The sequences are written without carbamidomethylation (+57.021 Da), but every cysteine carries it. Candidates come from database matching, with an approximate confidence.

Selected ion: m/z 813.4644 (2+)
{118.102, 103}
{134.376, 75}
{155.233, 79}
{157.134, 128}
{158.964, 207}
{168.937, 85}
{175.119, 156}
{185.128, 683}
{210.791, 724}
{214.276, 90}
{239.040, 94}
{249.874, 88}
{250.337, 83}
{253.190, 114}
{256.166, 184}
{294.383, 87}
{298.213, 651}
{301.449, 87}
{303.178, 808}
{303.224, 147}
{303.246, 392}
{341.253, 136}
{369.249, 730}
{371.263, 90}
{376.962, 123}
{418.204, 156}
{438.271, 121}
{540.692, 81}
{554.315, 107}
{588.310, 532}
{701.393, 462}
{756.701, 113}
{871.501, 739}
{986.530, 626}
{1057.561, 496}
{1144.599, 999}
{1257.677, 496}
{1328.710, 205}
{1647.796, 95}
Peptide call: IAIALSADGILGLDQR
Assignment confidence: near certain, 99%
PTMs: none
Theoretical neutral mass: 1624.9148 Da
Precursor error: -0.4 ppm
Intensity explained: 72%
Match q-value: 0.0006
Source protein: Magnesium-chelatase subunit ChlD (chlD, P72772)
Residues: 209-224
Species: Synechocystis sp.
Observed mass: 1624.914 Da
Order taken from the database: I1-A2, G9-I10, G12-L13
Fragment annotation:
{118.102, 103} unassigned
{134.376, 75} unassigned
{155.233, 79} unassigned
{157.134, 128} a2
{158.964, 207} unassigned
{168.937, 85} unassigned
{175.119, 156} y1
{185.128, 683} b2
{210.791, 724} unassigned
{214.276, 90} unassigned
{239.040, 94} unassigned
{249.874, 88} unassigned
{250.337, 83} unassigned
{253.190, 114} unassigned
{256.166, 184} int(AIA)
{294.383, 87} unassigned
{298.213, 651} b3
{301.449, 87} unassigned
{303.178, 808} y2
{303.224, 147} unassigned
{303.246, 392} unassigned
{341.253, 136} a4
{369.249, 730} b4
{371.263, 90} unassigned
{376.962, 123} unassigned
{418.204, 156} y3
{438.271, 121} unassigned
{540.692, 81} unassigned
{554.315, 107} unassigned
{588.310, 532} y5
{701.393, 462} y6
{756.701, 113} unassigned
{871.501, 739} y8
{986.530, 626} y9
{1057.561, 496} y10
{1144.599, 999} y11
{1257.677, 496} y12
{1328.710, 205} y13
{1647.796, 95} unassigned

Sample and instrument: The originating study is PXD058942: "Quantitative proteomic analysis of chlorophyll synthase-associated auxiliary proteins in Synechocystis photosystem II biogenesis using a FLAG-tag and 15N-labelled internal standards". Sample source (organism): Synechocystis sp. PCC 6803. Experimental condition: strain: FLAG-ChlG/ΔchlG/ΔhliC; genotype: FLAG-tagged ChlG, chlG deletion, hliC knockout; material: thylakoid membranes; treatment: high light (300 µmol photons m-2 s-1); time: 2 h high light; medium: BG11; extract: anti-FLAG pulldown of FLAG-ChlG complexes. The protease used was trypsin. What were the spectra measured on? Q Exactive HF.